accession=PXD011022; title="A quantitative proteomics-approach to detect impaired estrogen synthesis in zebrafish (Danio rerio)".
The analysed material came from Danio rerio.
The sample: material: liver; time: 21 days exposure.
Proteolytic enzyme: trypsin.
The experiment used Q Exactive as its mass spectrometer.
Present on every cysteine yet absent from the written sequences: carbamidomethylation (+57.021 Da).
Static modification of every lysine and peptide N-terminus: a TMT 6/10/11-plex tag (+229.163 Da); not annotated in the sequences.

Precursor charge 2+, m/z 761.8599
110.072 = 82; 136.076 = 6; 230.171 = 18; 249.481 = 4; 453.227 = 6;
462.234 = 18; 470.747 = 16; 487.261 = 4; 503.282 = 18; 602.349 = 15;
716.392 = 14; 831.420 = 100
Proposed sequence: SWVNDHIEYM
Probability: 0.75
Other possibilities: something else, probability 0.25
Precursor neutral mass: 1521.705 Da
Assigned peaks:
110.072 = 82 (H immonium); 136.076 = 6 (Y immonium); 230.171 = 18 (intact tag); 249.481 = 4 (?); 453.227 = 6 (?);
462.234 = 18 (?); 470.747 = 16 (?); 487.261 = 4 (?); 503.282 = 18 (b2); 602.349 = 15 (b3);
716.392 = 14 (b4); 831.420 = 100 (b5)